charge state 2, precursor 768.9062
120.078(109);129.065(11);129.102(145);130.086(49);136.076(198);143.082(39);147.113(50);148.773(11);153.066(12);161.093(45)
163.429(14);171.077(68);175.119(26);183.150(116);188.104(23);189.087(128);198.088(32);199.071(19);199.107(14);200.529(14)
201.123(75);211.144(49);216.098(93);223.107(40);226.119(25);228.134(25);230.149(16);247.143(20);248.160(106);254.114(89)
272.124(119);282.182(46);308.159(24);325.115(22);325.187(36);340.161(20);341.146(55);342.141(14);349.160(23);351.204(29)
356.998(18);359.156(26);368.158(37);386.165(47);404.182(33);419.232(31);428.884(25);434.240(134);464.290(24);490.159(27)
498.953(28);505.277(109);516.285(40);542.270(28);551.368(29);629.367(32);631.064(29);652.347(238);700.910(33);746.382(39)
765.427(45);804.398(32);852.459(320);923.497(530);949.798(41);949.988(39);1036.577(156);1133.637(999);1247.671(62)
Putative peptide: TSTNPIASIFAWTK
Confidence: high, 99%
Modified residues: none
Theoretical neutral mass: 1535.7984 Da
Mass error: -0.4 ppm
Matched intensity: 74%
Source protein: Isocitrate dehydrogenase [NADP] (PF3D7_1345700, Q8I6T2)
Neutral mass: 1535.798 Da
Ion assignments:
129.102: y1-H2O
130.086: y1-NH3
147.113: y1
161.093: a2
171.077: b2-H2O
183.150: internal PI-CO
188.104: internal TN-CO
189.087: b2
198.088: internal TN-H2O
201.123: internal SI
211.144: internal PI
216.098: internal TN
230.149: y2-H2O
248.160: y2
272.124: b3-H2O
282.182: internal PIA
325.187: internal NPI
386.165: b4-H2O
404.182: b4
434.240: y3
505.277: y4
629.367: internal PIASIF
652.347: y5
765.427: y6
852.459: y7
923.497: y8
1036.577: y9
1133.637: y10
1247.671: y11

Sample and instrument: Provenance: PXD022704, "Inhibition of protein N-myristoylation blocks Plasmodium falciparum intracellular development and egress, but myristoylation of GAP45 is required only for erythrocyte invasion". Species of origin: Plasmodium falciparum 3D7. Conditions of this sample: strain: 3D7; material: schizont-stage parasites (saponin-lysed infected erythrocytes); treatment: vehicle (DMSO); time: 11 hours labelling, 34 to 45 hours post-invasion; medium: RPMI 1640 with Albumax II; extract: YnMyr-labelled proteins, neutravidin enriched. Proteins were cut into peptides with trypsin. Run on Q Exactive.